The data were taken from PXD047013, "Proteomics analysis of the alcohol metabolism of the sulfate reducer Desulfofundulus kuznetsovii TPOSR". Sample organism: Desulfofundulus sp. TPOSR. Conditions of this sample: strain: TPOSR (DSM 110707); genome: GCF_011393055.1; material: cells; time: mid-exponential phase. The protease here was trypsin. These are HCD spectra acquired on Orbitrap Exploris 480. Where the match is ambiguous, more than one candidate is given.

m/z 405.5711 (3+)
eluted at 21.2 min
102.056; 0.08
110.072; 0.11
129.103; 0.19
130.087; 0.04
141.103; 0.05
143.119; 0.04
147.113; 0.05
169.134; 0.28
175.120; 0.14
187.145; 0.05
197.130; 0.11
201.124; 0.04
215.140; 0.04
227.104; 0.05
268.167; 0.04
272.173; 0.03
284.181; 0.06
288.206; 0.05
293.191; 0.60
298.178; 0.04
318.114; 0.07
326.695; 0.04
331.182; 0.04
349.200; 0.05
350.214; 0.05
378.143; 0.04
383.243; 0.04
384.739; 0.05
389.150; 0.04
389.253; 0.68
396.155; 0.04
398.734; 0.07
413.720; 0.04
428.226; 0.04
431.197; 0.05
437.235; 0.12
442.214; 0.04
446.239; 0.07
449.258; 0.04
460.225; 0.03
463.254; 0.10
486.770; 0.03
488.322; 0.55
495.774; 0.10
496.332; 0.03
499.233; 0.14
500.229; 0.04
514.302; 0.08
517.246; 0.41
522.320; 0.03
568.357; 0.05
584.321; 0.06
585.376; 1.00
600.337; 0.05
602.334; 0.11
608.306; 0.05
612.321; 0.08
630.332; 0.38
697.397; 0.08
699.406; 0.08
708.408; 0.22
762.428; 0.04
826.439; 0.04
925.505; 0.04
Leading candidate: KAMEGLPVTIR [very strong]
Modified residues: none; Elemental formula: C53H95N15O15S; Monoisotopic mass: 1213.6853 Da; Explained intensity: 68%; Bonds covered: 8 of 10; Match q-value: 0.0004; Observed mass: 1213.691 Da; Specificity: one end was not made by the enzyme; Order taken from the database: K1-M3
Peak assignments: 102.06: immonium E; 169.13: int PV-28; 175.12: y1; 187.15: int TI-28; 197.13: int PV; 201.12: int VT; 215.14: int TI; 268.17: int GLP; 288.21: y2; 293.19: y5(2+); 298.18: int PVT; 318.11: int MEG; 331.18: b3; 389.15: int AMEG; 389.25: y3; 431.20: int MEGL; 442.21: b4-18; 460.23: b4; 488.32: y4; 499.23: b5-18; 517.25: b5; 585.38: y5; 602.33: a6; 612.32: b6-18; 630.33: b6